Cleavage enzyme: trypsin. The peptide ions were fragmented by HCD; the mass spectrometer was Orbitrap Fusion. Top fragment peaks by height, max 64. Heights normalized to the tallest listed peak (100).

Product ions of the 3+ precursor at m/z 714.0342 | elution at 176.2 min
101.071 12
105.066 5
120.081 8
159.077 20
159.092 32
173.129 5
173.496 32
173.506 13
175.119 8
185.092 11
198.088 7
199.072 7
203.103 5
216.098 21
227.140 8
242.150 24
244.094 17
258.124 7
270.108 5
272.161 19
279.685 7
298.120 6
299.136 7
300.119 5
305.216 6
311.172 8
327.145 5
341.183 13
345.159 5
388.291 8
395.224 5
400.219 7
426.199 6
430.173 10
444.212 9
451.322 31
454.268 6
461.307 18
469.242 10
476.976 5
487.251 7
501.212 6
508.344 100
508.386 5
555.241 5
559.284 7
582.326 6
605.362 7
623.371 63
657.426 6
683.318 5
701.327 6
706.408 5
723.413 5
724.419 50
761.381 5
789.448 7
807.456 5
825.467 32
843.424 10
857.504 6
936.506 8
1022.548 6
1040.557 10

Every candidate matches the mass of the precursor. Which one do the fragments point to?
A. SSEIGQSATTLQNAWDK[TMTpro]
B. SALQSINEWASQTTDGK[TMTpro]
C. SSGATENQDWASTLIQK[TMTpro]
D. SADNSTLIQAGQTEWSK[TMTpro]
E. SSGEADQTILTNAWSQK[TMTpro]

B fits best.

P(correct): 99%
Explained peaks: 508.344 = y2; 623.371 = y3; 724.419 = y4; 825.467 = y5; 159.092 = immonium W; 451.322 = y1; 242.150 = internal LQ; 216.098 = internal QS; 159.077 = b2; 272.161 = b3; 244.094 = internal NE; 101.071 = immonium Q; 185.092 = internal TT-H2O; 430.173 = internal NEW; 469.242 = b5-H2O; 843.424 = b8; 1040.557 = y7; 444.212 = internal SINE; 936.506 = y6-NH3; 400.219 = b4; 258.124 = internal WA; 487.251 = b5; 198.088 = internal QS-H2O; 605.362 = y3-H2O; 305.216 = whole tag; 1022.548 = y7-H2O; 582.326 = b6-H2O; 501.212 = internal NEWA; 203.103 = internal TT; 345.159 = internal WAS; 706.408 = y4-H2O; 807.456 = y5-H2O; 327.145 = internal WAS-H2O